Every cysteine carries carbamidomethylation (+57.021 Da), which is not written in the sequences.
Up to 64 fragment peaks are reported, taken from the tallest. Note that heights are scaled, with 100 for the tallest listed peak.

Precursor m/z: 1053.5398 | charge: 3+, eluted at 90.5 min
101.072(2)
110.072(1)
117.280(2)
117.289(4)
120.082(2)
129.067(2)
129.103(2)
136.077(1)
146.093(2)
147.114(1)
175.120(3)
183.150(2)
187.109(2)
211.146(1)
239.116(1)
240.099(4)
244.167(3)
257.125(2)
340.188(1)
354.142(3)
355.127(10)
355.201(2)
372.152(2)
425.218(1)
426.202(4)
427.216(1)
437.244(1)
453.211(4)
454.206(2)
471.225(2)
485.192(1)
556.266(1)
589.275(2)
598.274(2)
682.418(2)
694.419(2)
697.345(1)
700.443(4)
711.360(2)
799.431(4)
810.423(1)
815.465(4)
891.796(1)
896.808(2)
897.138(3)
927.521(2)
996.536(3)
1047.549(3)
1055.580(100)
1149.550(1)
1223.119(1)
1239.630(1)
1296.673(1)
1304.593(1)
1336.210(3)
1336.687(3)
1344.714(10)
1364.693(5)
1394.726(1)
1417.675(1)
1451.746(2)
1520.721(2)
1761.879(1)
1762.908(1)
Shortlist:
1) QQDVPLEELDQRPQINVNDKPITDEPK (confidence 90%)
Monoisotopic mass: 3157.5891 Da
Mass error: +2.7 ppm
Intensity explained: 30%
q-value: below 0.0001
Protein: Uncharacterized protein (CAALFM_C401230CA, Q5AMI0)
Protein positions: 5-31
Residues the ladder does not order: P5-L6, E7-D10, Q11-D19, P21-I22
Assigned peaks:
101.072(2) a1
110.072(1) ?
117.280(2) ?
117.289(4) ?
120.082(2) ?
129.067(2) ?
129.103(2) y1-H2O
136.077(1) ?
146.093(2) ?
147.114(1) y1
175.120(3) ?
183.150(2) ?
187.109(2) y3++
211.146(1) ?
239.116(1) b2-H2O
240.099(4) b2-NH3
244.167(3) y2
257.125(2) b2
340.188(1) int PLE
354.142(3) b3-H2O
355.127(10) b3-NH3
355.201(2) y3-H2O
372.152(2) b3
425.218(1) ?
426.202(4) ?
427.216(1) ?
437.244(1) ?
453.211(4) b4-H2O
454.206(2) ?
471.225(2) b4
485.192(1) ?
556.266(1) int PITDE
589.275(2) y5
598.274(2) ?
682.418(2) ?
694.419(2) ?
697.345(1) int PLEELD
700.443(4) ?
711.360(2) ?
799.431(4) y7
810.423(1) ?
815.465(4) ?
891.796(1) ?
896.808(2) ?
897.138(3) ?
927.521(2) y8
996.536(3) y17++
1047.549(3) precursor-H2O+++
1055.580(100) ?
1149.550(1) b10-H2O
1223.119(1) ?
1239.630(1) y21++
1296.673(1) ?
1304.593(1) ?
1336.210(3) b23++
1336.687(3) ?
1344.714(10) y23++
1364.693(5) ?
1394.726(1) ?
1417.675(1) ?
1451.746(2) y25++
1520.721(2) ?
1761.879(1) ?
1762.908(1) ?

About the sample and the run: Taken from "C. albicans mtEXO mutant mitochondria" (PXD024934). Biological source: Candida albicans. Recorded for this sample: material: isolated mitochondria; extract: FASP trypsin digest. The digest was prepared with trypsin. MS instrument: LTQ Orbitrap Elite | fragmentation: HCD.